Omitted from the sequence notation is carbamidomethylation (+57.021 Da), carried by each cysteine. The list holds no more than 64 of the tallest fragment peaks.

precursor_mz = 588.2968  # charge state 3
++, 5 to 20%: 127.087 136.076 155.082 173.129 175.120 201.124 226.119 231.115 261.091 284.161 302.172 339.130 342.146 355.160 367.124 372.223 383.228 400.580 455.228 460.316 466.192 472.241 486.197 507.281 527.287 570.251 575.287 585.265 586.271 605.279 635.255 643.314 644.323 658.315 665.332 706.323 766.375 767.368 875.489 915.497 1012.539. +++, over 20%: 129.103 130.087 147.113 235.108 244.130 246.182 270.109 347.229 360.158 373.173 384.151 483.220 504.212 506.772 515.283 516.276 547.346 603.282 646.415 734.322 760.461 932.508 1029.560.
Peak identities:
ion	m/z
y1+	147.11
y2+	246.18
y3+	347.23
y4+	460.32
y5+	547.35
y6+	646.42
y7+	760.46
y8+	875.49
y9+	932.51
y10+	1029.56
y10++	515.28
b2+	244.13
b3+	373.17
b4+	504.21
b5+	603.28
b6+	734.32
y1-H2O+	129.10
y1-NH3+	130.09
y7-NH3++	372.22
y10-NH3+	1012.54
y10-NH3++	506.77
b2-H2O+	226.12
b3-H2O+	355.16
b5-H2O+	585.27
a5+	575.29
a6+	706.32
internal-PG-CO	127.09
internal-PG	155.08
internal-SI-CO	173.13
internal-SI	201.12
internal-MV	231.12
internal-EM	261.09
internal-PGD	270.11
internal-SIT-H2O	284.16
internal-SIT	302.17
internal-EMV-H2O	342.15
internal-EMV	360.16
internal-PGDN	384.15
internal-PGDNV	483.22
internal-PGDNVS	570.25
Putative IDs:
* DKEMVMPGDNVSITVK, confident, 99%
Modified residues: none | Chemical formula: C74H127N19O26S2 | Calculated monoisotopic mass: 1761.8641 Da | Precursor neutral mass: 1761.869 Da

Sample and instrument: Taxon: Burkholderia sp. H5.7(2011). Sample details: strain: SRS-46; genome: SAMN08567954; material: cells; treatment: untreated (no uranium); dose: 0 µM uranium; time: 1 day; medium: 4 M medium with 0.04% yeast extract. The peptides result from digestion with trypsin. The spectra were recorded on Q Exactive.